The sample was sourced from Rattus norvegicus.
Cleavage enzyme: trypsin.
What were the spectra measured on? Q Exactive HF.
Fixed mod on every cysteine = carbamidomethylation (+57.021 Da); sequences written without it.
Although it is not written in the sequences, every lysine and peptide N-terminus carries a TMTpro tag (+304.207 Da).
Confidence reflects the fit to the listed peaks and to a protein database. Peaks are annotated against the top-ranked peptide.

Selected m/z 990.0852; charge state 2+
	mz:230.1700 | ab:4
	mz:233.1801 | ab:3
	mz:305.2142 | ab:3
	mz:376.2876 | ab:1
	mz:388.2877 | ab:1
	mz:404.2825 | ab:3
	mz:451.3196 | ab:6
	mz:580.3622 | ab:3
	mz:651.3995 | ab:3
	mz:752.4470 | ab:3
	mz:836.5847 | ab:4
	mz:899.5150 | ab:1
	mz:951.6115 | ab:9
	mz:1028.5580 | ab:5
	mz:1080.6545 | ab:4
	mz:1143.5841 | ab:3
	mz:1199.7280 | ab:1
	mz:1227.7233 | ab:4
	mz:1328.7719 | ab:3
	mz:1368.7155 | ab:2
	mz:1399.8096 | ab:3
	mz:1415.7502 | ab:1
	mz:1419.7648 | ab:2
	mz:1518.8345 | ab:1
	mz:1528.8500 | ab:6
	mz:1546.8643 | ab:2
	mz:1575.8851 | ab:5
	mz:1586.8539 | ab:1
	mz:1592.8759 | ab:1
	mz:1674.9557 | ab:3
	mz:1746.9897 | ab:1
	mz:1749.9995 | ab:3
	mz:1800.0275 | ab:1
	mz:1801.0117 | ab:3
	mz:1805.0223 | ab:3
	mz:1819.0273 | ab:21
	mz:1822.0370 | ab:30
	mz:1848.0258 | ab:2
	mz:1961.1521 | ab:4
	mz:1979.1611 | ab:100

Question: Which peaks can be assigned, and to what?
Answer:
451.32: y1 +K
580.36: y2 +E
651.40: y3 +A
752.45: y4 +T
899.52: y5 +F
1028.56: y6 +E
1143.58: y7 +D
1575.89: y8 +K
404.28: b1 +V
836.58: b2 +K
951.61: b3 +D
1080.65: b4 +E
1227.72: b5 +F
1328.77: b6 +T
1399.81: b7 +A
1528.85: b8 +E
376.29: a1
1199.73: a5
1979.16: prec
305.21: tag ion

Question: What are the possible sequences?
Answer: VKDEFTAEK
Conf.: near certain, 99%